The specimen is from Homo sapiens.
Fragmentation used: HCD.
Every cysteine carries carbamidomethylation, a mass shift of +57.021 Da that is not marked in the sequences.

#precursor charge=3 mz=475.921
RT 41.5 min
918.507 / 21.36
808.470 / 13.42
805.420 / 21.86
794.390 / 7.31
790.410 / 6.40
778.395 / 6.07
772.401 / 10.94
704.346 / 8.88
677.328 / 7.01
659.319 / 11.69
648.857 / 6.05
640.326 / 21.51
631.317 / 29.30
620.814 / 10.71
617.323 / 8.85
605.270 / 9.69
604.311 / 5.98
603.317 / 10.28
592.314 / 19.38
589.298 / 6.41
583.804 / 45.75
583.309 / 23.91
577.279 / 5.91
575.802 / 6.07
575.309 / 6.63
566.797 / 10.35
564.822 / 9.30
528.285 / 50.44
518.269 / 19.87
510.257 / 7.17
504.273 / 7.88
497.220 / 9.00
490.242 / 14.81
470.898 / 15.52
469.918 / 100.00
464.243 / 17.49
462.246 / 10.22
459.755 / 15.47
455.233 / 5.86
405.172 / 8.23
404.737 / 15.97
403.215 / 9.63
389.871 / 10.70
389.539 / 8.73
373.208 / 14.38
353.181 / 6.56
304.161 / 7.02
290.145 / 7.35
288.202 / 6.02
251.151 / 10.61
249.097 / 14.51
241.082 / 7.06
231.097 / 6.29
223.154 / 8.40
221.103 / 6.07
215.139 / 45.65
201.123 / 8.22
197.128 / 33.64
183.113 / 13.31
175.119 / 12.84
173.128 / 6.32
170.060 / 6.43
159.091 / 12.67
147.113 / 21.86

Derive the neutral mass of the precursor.
1424.741 Da, found by subtracting 1.00728 from the m/z and multiplying the difference by 3.

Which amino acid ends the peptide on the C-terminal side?
K = lysine.

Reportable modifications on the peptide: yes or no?
No, nothing to report.

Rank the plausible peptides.
EIQHLFREPEK
Confidence in the match: firm, 99%

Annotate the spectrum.
147.113	y1 +K
373.208	y3 +PE
805.420	y6 +FRE
403.215	y6++
918.507	y7 +L
459.755	y7++
528.285	y8++ +H
592.314	y9++ +Q
648.857	y10++ +I
575.802	b9++
640.326	b10++ +E
583.309	y9-H2O++
583.804	y9-NH3++
353.181	b3-H2O
490.242	b4-H2O
604.311	b5-NH3
518.269	b8-H2O++
566.797	b9-H2O++
631.317	b10-H2O++
215.139	a2
469.918	prec-H2O+++
223.154	int HL-CO
251.151	int HL

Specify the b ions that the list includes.
b9 and b10.

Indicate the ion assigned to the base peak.
You are looking at prec-H2O+++ at m/z 469.918, which corresponds to the whole peptide after loss of water.

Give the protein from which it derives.
Dolichyl-diphosphooligosaccharide--protein glycosyltransferase subunit 2 (RPN2, P04844), residues 525 to 535.

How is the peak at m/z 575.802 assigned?
The peak at m/z 575.802 belongs to b9++, i.e. the first 9 residues (EIQHLFREP), charge 2+.